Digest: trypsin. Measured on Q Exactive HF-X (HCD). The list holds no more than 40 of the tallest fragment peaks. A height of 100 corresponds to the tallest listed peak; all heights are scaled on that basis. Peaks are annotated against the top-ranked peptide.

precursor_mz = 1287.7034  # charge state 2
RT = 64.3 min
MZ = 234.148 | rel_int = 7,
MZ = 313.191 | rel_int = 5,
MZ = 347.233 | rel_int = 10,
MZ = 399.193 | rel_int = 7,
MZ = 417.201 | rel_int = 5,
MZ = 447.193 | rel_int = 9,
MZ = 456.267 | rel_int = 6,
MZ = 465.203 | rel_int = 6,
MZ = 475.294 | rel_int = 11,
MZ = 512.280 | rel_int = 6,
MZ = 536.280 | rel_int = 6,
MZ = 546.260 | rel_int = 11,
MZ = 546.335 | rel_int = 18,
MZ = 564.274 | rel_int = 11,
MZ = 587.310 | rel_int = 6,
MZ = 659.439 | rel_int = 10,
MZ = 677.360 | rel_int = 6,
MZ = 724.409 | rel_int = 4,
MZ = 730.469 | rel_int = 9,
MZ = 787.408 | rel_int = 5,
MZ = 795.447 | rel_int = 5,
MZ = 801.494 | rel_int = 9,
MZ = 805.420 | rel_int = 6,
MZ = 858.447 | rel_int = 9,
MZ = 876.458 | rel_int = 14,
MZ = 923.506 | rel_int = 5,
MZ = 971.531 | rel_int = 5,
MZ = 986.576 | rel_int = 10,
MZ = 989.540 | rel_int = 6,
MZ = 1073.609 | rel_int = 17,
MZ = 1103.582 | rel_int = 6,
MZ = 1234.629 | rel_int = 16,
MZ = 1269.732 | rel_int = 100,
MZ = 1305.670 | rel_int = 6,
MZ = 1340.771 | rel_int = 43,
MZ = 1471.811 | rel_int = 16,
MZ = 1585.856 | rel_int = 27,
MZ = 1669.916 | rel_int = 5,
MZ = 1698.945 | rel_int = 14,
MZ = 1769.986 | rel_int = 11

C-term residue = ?
That is lysine (K).

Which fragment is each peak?
mz,ion
234.148,y2
313.191,int. LQA
347.233,y3
417.201,int. SETV
447.193,b4-18
465.203,b4
475.294,y4
536.280,a5
546.260,b5-18
546.335,y5
564.274,b5
677.360,b6
787.408,b7-18
801.494,y8
805.420,b7
858.447,b8-18
876.458,b8
971.531,b9-18
986.576,y10
989.540,b9
1073.609,y11
1103.582,b10
1234.629,b11
1269.732,y13
1305.670,b12
1340.771,y14
1471.811,y15
1585.856,y16
1698.945,y17
1769.986,y18

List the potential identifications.
FSETVLQALNMAPVSGQAALAQLSK (prob. 0.99)

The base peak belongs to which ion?
It is y13 at m/z 1269.732: the last 13 residues (PVSGQAALAQLSK), charge 1+.

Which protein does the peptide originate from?
Threonine synthase (C122C_0619, A0ABM9V187, Leuconostoc gasicomitatum), residues 425 to 449; the same sequence is also encoded elsewhere (other genes: 1).

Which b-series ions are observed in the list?
b4, b5, b6, b7, b8, b9, b10, b11 and b12.